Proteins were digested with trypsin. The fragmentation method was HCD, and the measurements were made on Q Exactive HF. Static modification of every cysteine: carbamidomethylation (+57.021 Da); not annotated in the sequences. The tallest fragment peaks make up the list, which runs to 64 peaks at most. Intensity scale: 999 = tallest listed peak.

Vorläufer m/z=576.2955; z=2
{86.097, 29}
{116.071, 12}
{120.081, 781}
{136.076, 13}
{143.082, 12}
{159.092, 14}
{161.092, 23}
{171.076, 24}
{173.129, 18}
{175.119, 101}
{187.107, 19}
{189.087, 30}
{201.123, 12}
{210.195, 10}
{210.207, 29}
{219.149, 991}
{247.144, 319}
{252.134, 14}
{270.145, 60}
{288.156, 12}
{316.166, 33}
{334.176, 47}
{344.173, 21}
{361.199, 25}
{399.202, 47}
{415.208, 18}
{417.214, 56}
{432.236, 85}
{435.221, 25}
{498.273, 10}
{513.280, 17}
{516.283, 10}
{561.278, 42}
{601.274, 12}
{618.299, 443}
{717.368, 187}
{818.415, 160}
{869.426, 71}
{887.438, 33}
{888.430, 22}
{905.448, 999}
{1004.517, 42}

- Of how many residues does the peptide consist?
  The peptide is 10 residues long.

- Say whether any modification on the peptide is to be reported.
  Negative.

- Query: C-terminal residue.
  That is arginine (R).

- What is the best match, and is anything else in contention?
  1) FVSTVGEAWR, probability 0.99

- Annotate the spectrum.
  * 120.081 = imm. F
* 159.092 = imm. W
* 161.092 = internal ST-CO
* 171.076 = internal ST-H2O
* 173.129 = internal TV-CO
* 175.119 = y1
* 187.107 = internal VS
* 189.087 = internal ST
* 201.123 = internal TV
* 219.149 = a2
* 247.144 = b2
* 270.145 = internal VST-H2O
* 288.156 = internal VST
* 316.166 = b3-H2O
* 334.176 = b3
* 344.173 = y2-NH3
* 361.199 = y2
* 415.208 = y3-NH3
* 417.214 = b4-H2O
* 432.236 = y3
* 435.221 = b4
* 516.283 = b5-H2O
* 561.278 = y4
* 601.274 = y5-NH3
* 618.299 = y5
* 717.368 = y6
* 818.415 = y7
* 887.438 = y8-H2O
* 905.448 = y8
* 1004.517 = y9